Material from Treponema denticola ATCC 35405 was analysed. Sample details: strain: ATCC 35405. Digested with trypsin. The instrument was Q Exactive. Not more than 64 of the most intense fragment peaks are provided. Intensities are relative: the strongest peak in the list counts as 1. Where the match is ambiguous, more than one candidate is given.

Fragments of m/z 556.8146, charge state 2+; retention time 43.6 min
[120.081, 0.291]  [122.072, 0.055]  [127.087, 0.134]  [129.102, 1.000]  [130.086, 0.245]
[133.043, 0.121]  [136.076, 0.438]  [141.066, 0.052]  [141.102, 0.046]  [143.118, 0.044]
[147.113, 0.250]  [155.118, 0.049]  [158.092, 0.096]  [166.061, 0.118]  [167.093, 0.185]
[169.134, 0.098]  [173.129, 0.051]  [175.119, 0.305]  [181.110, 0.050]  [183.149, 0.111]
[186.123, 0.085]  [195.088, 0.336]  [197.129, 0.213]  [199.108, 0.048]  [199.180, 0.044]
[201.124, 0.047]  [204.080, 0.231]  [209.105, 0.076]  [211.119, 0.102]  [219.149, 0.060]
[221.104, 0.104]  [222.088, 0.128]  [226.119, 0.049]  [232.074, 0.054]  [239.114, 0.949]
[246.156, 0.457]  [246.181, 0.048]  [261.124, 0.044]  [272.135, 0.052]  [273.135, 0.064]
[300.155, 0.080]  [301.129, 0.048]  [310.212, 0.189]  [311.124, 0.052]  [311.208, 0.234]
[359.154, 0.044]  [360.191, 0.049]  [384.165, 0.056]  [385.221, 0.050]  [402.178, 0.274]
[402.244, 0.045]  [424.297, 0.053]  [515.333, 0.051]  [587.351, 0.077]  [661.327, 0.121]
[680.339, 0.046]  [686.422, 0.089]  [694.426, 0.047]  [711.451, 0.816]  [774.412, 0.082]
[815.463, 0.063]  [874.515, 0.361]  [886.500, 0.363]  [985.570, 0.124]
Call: THYPVIIGGR (secure)
Modified residues: none
Molecular formula: C51H81N15O13
Monoisotopic mass: 1111.6138 Da
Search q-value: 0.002
Observed mass: 1111.615 Da
Peptide ends: one end was not made by the enzyme
Order taken from the database: T1-H2, P4-V5, I7-G9
Peak assignments:
ion	m/z
Imm-Y	136.076
y1-NH3	158.092
y1	175.119
a2	211.119
b2-H2O	221.104
b2	239.114
y3-NH3	272.135
PVI internal	310.212
YPV internal	360.191
b3-H2O	384.165
y4-NH3	385.221
b3	402.178
y4	402.244
y5	515.333
y7-NH3	694.426
y7	711.451
y8	874.515